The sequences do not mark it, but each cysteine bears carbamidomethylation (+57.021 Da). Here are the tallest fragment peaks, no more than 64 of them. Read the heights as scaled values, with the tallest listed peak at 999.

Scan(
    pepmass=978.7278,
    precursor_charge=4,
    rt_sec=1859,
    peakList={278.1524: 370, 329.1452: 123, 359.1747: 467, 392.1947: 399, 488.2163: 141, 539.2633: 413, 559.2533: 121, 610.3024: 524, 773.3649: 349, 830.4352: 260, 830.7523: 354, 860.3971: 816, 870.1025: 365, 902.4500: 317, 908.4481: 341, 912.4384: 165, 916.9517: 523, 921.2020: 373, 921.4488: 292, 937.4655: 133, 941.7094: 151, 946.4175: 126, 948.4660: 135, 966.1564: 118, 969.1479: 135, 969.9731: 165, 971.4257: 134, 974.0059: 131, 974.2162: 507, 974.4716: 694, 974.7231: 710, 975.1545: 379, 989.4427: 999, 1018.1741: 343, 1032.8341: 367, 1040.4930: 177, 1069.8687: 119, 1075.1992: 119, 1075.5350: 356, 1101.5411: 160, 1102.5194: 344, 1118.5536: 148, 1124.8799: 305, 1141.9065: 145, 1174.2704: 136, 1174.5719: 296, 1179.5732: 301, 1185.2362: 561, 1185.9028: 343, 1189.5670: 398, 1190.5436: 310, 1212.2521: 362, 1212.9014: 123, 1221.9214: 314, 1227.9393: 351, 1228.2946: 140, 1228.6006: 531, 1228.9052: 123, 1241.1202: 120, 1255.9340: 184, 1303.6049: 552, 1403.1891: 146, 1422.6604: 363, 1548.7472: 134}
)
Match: MVQEAEKYKAEDEKQRDKVSSKNSLESYAFNMK via the M+1 peak - more likely than not; MVQEAEKYKAEDEKQ(deam)RDKVSSKNSLESYAFNMK - less likely
A deamidated peptide is hard to tell from a heavier isotope of the unmodified one.
Protein: Heat shock cognate 71 kDa protein (HSPA8, P11142); Position in protein: 518-550; Protein's organism: Homo sapiens
What each peak is, assuming the first:
y2 278.1524
int(QEA) 329.1452
b3 359.1747
y3 392.1947
b4 488.2163
y4 539.2633
b5 559.2533
y5 610.3024
y6 773.3649
y7 860.3971
b22+++ 870.1025
y16-NH3++ 908.4481
y16++ 916.9517
y8-H2O 971.4257
parent-NH3++++ 974.2162
y17++ 974.4716
y8 989.4427
y27+++ 1075.1992
y27+++ iso1 1075.5350
y9 1102.5194
b29+++ 1124.8799
y29+++ 1141.9065
y10 1189.5670
y11 1303.6049
b12 1422.6604

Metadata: Sample from Homo sapiens. Sample conditions: clinical group: rheumatoid arthritis; material: CD14+ monocytes; method: LC-MS/MS Q Exactive. Proteins were proteolysed with trypsin. Fragmentation type: HCD.